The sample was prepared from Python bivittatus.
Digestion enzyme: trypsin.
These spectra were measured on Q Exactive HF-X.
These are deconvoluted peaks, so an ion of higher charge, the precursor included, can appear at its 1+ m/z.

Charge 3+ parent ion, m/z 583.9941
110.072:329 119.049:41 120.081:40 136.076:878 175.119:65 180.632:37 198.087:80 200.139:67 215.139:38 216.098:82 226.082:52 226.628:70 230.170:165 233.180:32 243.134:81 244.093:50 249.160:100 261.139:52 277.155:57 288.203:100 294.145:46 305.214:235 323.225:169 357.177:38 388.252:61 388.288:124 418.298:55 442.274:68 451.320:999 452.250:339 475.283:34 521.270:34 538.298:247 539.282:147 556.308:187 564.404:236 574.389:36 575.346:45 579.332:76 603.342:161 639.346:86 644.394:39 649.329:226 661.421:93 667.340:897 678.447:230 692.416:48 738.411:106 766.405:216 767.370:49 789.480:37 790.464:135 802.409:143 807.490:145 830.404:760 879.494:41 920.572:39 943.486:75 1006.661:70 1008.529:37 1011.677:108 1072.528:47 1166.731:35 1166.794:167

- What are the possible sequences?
  (tmtpro)-M(ox)SQYLENLK(tmtpro)
Confidence: very strong

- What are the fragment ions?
  451.320 -> y1 | 667.340 -> b3 | 136.076 -> imm(Y) | 830.404 -> b4 | 452.250 -> b1 | 564.404 -> y2 | 305.214 -> intact tag | 678.447 -> y3 | 649.329 -> b3-H2O | 766.405 -> b4-CH4SO | 603.342 -> b3-CH4SO | 539.282 -> b2 | 807.490 -> y4 | 802.409 -> a4 | 790.464 -> y4-NH3 | 249.160 -> internal YL-CO | 661.421 -> y3-NH3 | 639.346 -> a3 | 216.098 -> internal SQ | 243.134 -> internal LE | 198.087 -> internal SQ-H2O | 943.486 -> b5 | 277.155 -> internal YL | 226.082 -> internal EN-H2O | 244.093 -> internal EN | 1072.528 -> b6 | 879.494 -> b5-CH4SO | 920.572 -> y5 | 357.177 -> internal LEN | 215.139 -> internal LE-CO | 1008.529 -> b6-CH4SO | 789.480 -> y4-H2O | 475.283 -> b2-CH4SO | 521.270 -> b2-H2O